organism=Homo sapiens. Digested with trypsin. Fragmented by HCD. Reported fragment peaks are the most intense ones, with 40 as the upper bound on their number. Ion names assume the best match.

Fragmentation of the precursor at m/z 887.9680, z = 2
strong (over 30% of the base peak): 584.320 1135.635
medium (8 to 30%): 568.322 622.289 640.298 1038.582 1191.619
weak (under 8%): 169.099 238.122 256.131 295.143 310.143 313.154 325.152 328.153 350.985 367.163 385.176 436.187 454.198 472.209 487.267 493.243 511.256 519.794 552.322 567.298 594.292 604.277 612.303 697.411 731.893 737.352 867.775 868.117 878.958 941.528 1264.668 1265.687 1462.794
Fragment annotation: b2 = 169.10; b3-H2O = 238.12; b3 = 256.13; b4-H2O = 295.14; PTE-H2O internal = 310.14; b4 = 313.15; PTE internal = 328.15; GPTE internal = 385.18; y5 = 487.27; b6-H2O = 493.24; b6 = 511.26; y10^2 = 519.79; PPPFL internal = 552.32; y6-NH3 = 567.30; y11^2 = 568.32; y6 = 584.32; a7 = 612.30; b7-H2O = 622.29; b7 = 640.30; y7 = 697.41; y14^2 = 731.89; b8 = 737.35; precursor-H2O^2 = 878.96; y9 = 941.53; y10 = 1038.58; y11 = 1135.64; b12 = 1191.62; y12 = 1264.67; y14 = 1462.79
Proposed peptide: PASGPTEPPPFLPPAGSR - 99%
Modified residues: none
Chemical formula: C81H123N21O24
Theoretical neutral mass: 1773.9050 Da
Error: +9.3 ppm
Explained intensity: 90%
Bond coverage: 10 of 17
Protein match: Protein phosphatase Slingshot homolog 1 (SSH1, Q8WYL5)
Residues: 704-721
Organism: Homo sapiens
Neutral mass: 1773.921 Da
Residues the ladder does not order: P1-A2, P5-T6, P10-F11, P14-R18